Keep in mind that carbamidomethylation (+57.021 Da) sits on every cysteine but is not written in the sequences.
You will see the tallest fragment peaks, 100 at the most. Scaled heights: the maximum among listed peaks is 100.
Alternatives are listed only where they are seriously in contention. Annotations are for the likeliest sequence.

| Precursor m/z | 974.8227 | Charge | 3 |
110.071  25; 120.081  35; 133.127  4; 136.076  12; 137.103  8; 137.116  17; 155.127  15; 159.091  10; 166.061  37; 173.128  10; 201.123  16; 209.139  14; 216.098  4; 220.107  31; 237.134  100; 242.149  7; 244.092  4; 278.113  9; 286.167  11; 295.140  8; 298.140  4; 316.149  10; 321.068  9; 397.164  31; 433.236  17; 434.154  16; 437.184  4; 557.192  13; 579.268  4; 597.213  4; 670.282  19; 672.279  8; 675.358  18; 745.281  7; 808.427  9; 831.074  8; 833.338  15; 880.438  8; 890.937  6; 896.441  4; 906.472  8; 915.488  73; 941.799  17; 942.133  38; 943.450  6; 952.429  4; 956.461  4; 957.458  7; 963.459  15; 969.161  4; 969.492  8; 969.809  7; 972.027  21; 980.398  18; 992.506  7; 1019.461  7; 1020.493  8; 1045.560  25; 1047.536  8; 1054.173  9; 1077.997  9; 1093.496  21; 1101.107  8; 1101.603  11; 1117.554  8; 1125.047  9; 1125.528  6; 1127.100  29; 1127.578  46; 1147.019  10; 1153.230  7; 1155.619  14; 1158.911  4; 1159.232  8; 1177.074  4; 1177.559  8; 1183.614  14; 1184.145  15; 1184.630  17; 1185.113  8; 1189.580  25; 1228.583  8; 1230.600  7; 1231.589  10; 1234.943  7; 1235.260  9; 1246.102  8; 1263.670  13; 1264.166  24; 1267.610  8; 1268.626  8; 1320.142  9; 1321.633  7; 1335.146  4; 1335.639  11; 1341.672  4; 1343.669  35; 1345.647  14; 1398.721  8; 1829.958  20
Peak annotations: y16 at 1829.958 | y16^2 at 915.488 | y17^2 at 972.027 | y18^2 at 1045.560 | y19^2 at 1127.100 | y20^2 at 1183.614 | y22^2 at 1343.669 | b2 at 237.134 | b3 at 397.164 | b4 at 557.192 | b5 at 670.282 | b6 at 833.338 | b7 at 980.398 | b8 at 1093.496 | y9-17 at 1117.554 | y16-18^2 at 906.472 | y22-17^2 at 1335.146 | a2 at 209.139 | CCL internal at 434.154 | CLY internal at 437.184 | CCLY internal at 597.213 | immonium H at 110.071 | immonium F at 120.081 | immonium Y at 136.076 | y22-17^2 iso1 at 1335.639
Possible peptides:
- VHCCLYFISPFGHGLRPLDVEFMK, 90%
Formula: C135H200N34O33S3 | Error: +9.7 ppm | Backbone bonds with an ion: 7 of 23 | Protein's organism: Homo sapiens | Neutral mass: 2921.446 Da

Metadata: Sample: Homo sapiens. Sample conditions: extract: whole proteome; method: triplex SILAC (light/medium/heavy), basic reversed-phase fractionation, Q Exactive; silac mix: light lenalidomide 1 uM, medium lenalidomide 10 uM, heavy DMSO; fraction: 07. Protease used: trypsin. Tandem mass spectra were obtained by HCD.